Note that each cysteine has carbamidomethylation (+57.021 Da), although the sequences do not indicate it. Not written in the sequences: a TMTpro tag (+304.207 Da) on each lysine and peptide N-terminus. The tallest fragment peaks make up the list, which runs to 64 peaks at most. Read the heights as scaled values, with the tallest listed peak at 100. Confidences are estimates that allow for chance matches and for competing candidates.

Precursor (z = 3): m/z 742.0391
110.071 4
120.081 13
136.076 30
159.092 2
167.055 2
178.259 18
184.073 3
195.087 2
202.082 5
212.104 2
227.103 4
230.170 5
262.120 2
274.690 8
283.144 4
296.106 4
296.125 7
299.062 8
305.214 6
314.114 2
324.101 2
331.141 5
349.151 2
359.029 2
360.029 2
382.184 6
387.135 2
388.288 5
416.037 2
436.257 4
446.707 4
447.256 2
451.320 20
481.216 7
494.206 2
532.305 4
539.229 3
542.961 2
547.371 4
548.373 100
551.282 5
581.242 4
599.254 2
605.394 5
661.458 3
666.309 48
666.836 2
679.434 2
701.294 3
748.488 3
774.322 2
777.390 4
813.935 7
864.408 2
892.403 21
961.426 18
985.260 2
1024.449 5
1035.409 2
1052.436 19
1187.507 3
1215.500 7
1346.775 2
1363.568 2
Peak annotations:
120.081 → imm(F)
136.076 → imm(Y)
184.073 → int NS-H2O
202.082 → int NS
227.103 → int PE
262.120 → int FN
274.690 → y2++
296.106 → int CY-CO
305.214 → tag ion
324.101 → int CY
331.141 → int FNS-H2O
349.151 → int FNS
387.135 → int PEC
436.257 → b1
451.320 → y1
548.373 → y2
551.282 → b2
661.458 → y3
666.309 → b3
748.488 → y4
864.408 → a5
892.403 → b5
1052.436 → b6
1187.507 → a7
1215.500 → b7
Plausible peptides:
1. MDDPECYFNSLPK (confidence 0.99)
Modifications: only the fixed ones; Precursor mass error: +5.3 ppm; Intensity explained: 67%; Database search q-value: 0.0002; Order not fixed by the main ion series: P4-E5, F8-N9

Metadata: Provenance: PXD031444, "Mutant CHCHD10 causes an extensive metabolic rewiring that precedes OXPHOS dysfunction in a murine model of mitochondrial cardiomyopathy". The specimen is from Mus musculus. Experimental condition: material: heart. The enzyme used for digestion was trypsin. Mass spectrometer Orbitrap Fusion Lumos, fragmentation HCD.